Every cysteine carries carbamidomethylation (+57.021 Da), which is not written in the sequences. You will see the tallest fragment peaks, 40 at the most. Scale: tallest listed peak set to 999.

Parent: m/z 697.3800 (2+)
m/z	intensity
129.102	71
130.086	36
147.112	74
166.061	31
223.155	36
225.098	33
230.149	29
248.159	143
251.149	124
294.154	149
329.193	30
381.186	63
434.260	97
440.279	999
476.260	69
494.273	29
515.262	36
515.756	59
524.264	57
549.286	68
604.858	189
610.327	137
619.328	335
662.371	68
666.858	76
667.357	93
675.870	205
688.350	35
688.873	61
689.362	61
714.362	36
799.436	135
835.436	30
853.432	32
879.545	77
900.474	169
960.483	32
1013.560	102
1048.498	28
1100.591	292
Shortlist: {"[Carbamyl]-IHSLTHLDSVTK": "99%"}
Modifications: carbamylation on the N-terminus
Chemical formula: C60H100N18O20
Monoisotopic mass: 1392.7361 Da
Bond coverage: 11 of 11
From protein: Lys-63-specific deubiquitinase BRCC36 (BRCC3, P46736)
Location: 250-261
Taxon: Homo sapiens
Peak assignments: 129.102 a_1, 130.086 y_1-NH3, 147.112 y_1, 223.155 int. HL-CO, 225.098 int. HS, 230.149 y_2-H2O, 248.159 y_2, 251.149 int. HL, 294.154 b_2, 381.186 b_3, 434.260 y_4, 476.260 b_4-H2O, 494.273 b_4, 515.262 b_9-H2O 2+, 524.264 b_9 2+, 549.286 y_5, 610.327 y_11-H2O 2+, 619.328 y_11 2+, 662.371 y_6, 714.362 b_6-H2O, 799.436 y_7, 900.474 y_8, 960.483 b_8, 1013.560 y_9, 1100.591 y_10

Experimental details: The specimen is from Homo sapiens. Sample details: run type: fraction series; strain: HEK293; material: cells; fraction: 16. The peptides come from proteins digested with trypsin. Acquired with HCD fragmentation.